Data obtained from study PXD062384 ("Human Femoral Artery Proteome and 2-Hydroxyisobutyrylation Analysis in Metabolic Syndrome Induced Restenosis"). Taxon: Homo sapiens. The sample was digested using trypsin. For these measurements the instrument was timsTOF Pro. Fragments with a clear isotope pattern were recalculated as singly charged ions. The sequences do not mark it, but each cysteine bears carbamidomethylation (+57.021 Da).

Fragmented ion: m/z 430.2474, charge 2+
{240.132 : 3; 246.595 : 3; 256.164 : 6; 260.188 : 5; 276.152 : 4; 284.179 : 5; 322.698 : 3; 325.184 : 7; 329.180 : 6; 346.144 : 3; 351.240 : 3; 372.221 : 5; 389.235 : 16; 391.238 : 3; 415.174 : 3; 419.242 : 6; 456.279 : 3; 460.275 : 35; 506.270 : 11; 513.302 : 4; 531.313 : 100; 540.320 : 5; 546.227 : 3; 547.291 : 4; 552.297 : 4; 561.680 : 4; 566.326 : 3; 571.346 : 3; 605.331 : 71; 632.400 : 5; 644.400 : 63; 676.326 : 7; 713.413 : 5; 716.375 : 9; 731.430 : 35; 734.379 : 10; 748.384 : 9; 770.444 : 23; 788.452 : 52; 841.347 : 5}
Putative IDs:
#1 AGSLAALEK: 0.99
Elemental formula: C37H66N10O13 | Mass error: -1.0 ppm | Intensity explained: 64% | Source protein: Smoothelin (SMTN, P53814) | Location: 732-740 | Order taken from the database: E8-K9
Fragment ions: int. LAA = 256.16 | y2 = 276.15 | y6²⁺ = 322.70 | b4 = 329.18 | y3 = 389.24 | y4 = 460.28 | y5-H2O = 513.30 | y5 = 531.31 | b7-H2O = 566.33 | y6 = 644.40 | y7-H2O = 713.41 | y7 = 731.43 | y8-H2O = 770.44 | y8 = 788.45